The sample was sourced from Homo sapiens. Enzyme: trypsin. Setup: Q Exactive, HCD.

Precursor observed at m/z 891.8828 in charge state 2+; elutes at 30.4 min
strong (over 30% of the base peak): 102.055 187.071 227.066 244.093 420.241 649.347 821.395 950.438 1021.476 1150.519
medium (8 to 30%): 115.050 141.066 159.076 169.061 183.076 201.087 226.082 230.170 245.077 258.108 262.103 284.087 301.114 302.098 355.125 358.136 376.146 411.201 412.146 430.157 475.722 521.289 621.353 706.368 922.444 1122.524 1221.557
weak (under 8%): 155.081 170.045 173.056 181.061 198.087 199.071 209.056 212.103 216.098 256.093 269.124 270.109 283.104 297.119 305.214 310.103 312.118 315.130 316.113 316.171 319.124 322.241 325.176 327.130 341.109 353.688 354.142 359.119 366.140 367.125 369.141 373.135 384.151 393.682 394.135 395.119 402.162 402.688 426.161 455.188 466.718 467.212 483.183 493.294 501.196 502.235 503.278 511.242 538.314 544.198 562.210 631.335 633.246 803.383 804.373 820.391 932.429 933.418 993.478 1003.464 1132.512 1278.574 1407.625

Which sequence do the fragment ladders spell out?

At charge 2+, a precursor m/z of 891.8828 gives a neutral mass of 1781.751 Da.

y ions: C-terminus first, starting mass water plus a proton (19.018):
y2 262.103: +243.085 = a gap (could be D + Q, or E + N, or G + W, in either order)
y3 319.124: +57.021 = G
y4 376.146: +57.022 = G
y ion 562.210: +186.064 = a gap (could be W, or A + D, or E + G, in either order)
y ion 633.246: +71.036 = A
MH+ minus the last y ion: 1149.51 = residues not identified by this step

b ions in order from the N-terminus, measured from a proton (1.007):
b1 420.241: +419.234 = D with the terminal +304.21
b2 521.289: +101.048 = T
b3 649.347: +128.058 = Q
b4 706.368: +57.021 = G
b5 821.395: +115.027 = D
b6 950.438: +129.043 = E
b7 1021.476: +71.038 = A
b8 1150.519: +129.043 = E
b9 1221.557: +71.038 = A
b10 1278.574: +57.017 = G
b11 1407.625: +129.051 = E

Sequence with mass gaps: [TMTpro]-DTQGDEAEAGEGG[243.085].

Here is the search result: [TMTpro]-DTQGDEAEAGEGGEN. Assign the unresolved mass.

243.085: EN, 243.086 by calculation
Whole peptide: calculated 1781.751 Da, measured 1781.751.

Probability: 99%
What each peak is:
immonium E	102.055
y1-H2O	115.050
internal GE-CO	159.076
internal GE-H2O	169.061
internal GD	173.056
internal EA-H2O	183.076
internal GE	187.071
internal EA	201.087
y2-H2O	244.093
y2-NH3	245.077
internal EAG	258.108
y2	262.103
y3-H2O	301.114
y3-NH3	302.098
whole tag	305.214
internal AGEG	315.130
internal DEA	316.113
y3	319.124
y4-H2O	358.136
y4-NH3	359.119
internal GDEA	373.135
y4	376.146
internal TQGD	402.162
b1	420.241
internal QGDE	430.157
a2	493.294
b2-H2O	503.278
b2	521.289
y6-H2O	544.198
y6	562.210
a3	621.353
b3-H2O	631.335
y7	633.246
b3	649.347
b4	706.368
b5-H2O	803.383
b5-NH3	804.373
b5	821.395
a6	922.444
b6-H2O	932.429
b6-NH3	933.418
b6	950.438
a7	993.478
b7-H2O	1003.464
b7	1021.476
a8	1122.524
b8-H2O	1132.512
b8	1150.519
b9	1221.557
b10	1278.574
b11	1407.625